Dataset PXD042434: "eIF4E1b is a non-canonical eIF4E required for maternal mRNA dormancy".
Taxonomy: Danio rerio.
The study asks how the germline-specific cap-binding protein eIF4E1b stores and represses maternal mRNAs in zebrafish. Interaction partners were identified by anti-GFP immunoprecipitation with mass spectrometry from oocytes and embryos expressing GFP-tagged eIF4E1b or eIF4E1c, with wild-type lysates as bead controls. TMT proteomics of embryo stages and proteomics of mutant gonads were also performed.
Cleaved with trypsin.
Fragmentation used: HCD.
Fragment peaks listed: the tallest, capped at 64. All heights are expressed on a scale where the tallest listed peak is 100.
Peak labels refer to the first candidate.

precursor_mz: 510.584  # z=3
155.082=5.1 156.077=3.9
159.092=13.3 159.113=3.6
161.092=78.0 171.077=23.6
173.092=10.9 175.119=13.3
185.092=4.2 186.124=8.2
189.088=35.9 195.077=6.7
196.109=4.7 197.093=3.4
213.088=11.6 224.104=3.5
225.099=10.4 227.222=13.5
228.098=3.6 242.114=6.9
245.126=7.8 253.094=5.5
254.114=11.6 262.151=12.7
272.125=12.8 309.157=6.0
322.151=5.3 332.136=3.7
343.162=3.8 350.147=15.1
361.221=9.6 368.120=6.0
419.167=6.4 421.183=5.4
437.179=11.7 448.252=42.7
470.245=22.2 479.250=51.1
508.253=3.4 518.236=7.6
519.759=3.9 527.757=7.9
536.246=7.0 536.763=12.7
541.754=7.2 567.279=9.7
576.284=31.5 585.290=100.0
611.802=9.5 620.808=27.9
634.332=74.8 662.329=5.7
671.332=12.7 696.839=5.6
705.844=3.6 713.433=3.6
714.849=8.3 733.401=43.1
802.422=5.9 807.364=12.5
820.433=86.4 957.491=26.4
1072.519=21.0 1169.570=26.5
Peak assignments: 175.119 is y1 +R | 262.151 is y2 +S | 361.221 is y3 +V | 448.252 is y4 +S | 634.332 is y5 +W | 733.401 is y6 +V | 820.433 is y7 +S | 957.491 is y8 +H | 479.250 is y8++ | 1072.519 is y9 +D | 536.763 is y9++ | 1169.570 is y10 +P | 585.290 is y10++ | 620.808 is y11++ +A | 671.332 is y12++ +T | 714.849 is y13++ +S | 189.088 is b2 +TS | 541.754 is b10++ | 245.126 is y2-NH3 | 309.157 is y5-NH3++ | 802.422 is y7-H2O | 470.245 is y8-H2O++ | 527.757 is y9-H2O++ | 576.284 is y10-H2O++ | 611.802 is y11-H2O++ | 662.329 is y12-H2O++ | 705.844 is y13-H2O++ | 171.077 is b2-H2O | 272.125 is b3-H2O | 343.162 is b4-H2O | 161.092 is a2 | 155.082 is int(TA-H2O) | 173.092 is int(TA) | 185.092 is int(PD-CO) | 213.088 is int(PD) | 225.099 is int(HS) | 253.094 is int(DH) | 350.147 is int(PDH) | 421.183 is int(APDH) | 437.179 is int(PDHS) | 536.246 is int(PDHSV) | 159.092 is Imm-W
Candidate: TSTAPDHSVWSVSR - 99%
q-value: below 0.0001
From protein: ADP-ribosylation factor GTPase-activating protein 3 (arfgap3, Q6TNW0)
Position in protein: 257-270
Organism: Danio rerio
Order not shown by the fragments: none